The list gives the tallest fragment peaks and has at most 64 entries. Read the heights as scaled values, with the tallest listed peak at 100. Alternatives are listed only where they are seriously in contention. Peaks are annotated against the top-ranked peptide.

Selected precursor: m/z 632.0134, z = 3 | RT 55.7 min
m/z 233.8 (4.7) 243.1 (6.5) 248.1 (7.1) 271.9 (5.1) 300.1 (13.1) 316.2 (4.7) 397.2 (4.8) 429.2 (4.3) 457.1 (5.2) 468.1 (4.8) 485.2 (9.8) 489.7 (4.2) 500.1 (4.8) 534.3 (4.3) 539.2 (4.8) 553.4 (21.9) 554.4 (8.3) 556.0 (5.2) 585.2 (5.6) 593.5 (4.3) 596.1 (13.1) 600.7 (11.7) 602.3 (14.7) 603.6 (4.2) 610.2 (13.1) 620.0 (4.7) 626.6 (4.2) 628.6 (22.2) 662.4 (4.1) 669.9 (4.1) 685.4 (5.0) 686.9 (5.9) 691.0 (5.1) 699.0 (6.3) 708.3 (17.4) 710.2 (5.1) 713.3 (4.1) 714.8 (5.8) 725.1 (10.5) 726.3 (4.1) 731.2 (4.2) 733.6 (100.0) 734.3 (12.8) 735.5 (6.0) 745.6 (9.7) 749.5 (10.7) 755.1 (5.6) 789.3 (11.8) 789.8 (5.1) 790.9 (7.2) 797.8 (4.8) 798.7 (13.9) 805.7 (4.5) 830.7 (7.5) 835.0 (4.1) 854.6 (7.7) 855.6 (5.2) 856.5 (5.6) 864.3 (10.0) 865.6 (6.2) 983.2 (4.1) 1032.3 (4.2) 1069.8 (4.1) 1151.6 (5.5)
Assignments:
| m/z | ion |
|---|---|
| 248.1 | y2 |
| 300.1 | b3 |
| 429.2 | b4 |
| 602.3 | y5 |
| 628.6 | y11²⁺ |
| 733.6 | y13²⁺ |
| 789.3 | y14-H2O²⁺ or y14-NH3²⁺ |
| 854.6 | y15²⁺ |
| 1069.8 | y9 |
Match: GELEPIADRPVDIQLTK
Est. probability: 0.99
Chemical formula: C83H140N22O28
Share of listed intensity explained: 33%
Backbone bonds with an ion: 7 of 16
Measured neutral mass: 1893.018 Da

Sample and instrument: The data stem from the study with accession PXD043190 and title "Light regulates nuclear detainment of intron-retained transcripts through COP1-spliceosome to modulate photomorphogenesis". The sample comes from Arabidopsis thaliana. Immunoprecipitation of tagged DCS proteins, on-bead Lys-C/trypsin digestion, StageTip cleanup; Easy-nLC 1200 with a 35 cm C18 column, 75 min gradient; Orbitrap Eclipse DDA with HCD fragmentation and ion-trap MS2. Sample conditions: genotype: DCS5 overexpression (YFP tag); treatment: immunoprecipitation bait DCS5 (YFP tag). The protein sample was treated with trypsin for digestion. For these spectra the fragmentation method was HCD. Fragment m/z values are accurate only to about 0.5.